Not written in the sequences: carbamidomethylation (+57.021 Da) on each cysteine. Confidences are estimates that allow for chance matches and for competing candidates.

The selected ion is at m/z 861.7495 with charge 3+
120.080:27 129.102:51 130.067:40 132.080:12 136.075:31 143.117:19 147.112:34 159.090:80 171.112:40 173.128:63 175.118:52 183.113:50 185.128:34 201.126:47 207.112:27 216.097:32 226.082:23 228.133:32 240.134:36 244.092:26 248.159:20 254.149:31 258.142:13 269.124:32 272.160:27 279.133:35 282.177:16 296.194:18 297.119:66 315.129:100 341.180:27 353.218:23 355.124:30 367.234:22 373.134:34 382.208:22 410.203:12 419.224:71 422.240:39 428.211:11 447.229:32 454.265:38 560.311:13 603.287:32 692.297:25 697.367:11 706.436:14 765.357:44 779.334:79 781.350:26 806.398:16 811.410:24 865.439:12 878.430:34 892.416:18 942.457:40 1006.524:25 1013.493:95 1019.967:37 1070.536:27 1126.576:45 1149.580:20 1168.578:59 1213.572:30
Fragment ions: 175.118 y1, 447.229 y4, 560.311 y5, 697.367 y6, 811.410 y7, 942.457 y8, 1013.493 y9, 1126.576 y10, 806.398 y15(2+), 244.092 b2, 315.129 b3, 428.211 b4, 1019.967 y19-H2O(2+), 226.082 b2-H2O, 297.119 b3-H2O, 410.203 b4-H2O, 216.097 a2, 240.134 internal LSG-H2O, 258.142 internal LSG
Match: ENALVQMADASQAQLAMNHLSGQR
Estimated confidence: 99%
Runners-up: none close
PTMs: none | Chemical formula: C105H175N35O37S2 | Monoisotopic mass: 2582.2330 Da | Backbone bonds with an ion: 12 of 23 | Protein: Polypyrimidine tract-binding protein 3 (Ptbp3, Q8BHD7) | Residues: 367-390 | Species: Mus musculus | Measured neutral mass: 2582.227 Da | Residues whose order the peaks leave open: E1-N2, V5-D9, A10-Q14, S21-Q23

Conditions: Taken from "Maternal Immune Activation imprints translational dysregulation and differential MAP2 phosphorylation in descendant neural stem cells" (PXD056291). The biological source of the sample is Mus musculus. The peptides result from digestion with trypsin. Note that the instrument was Q Exactive.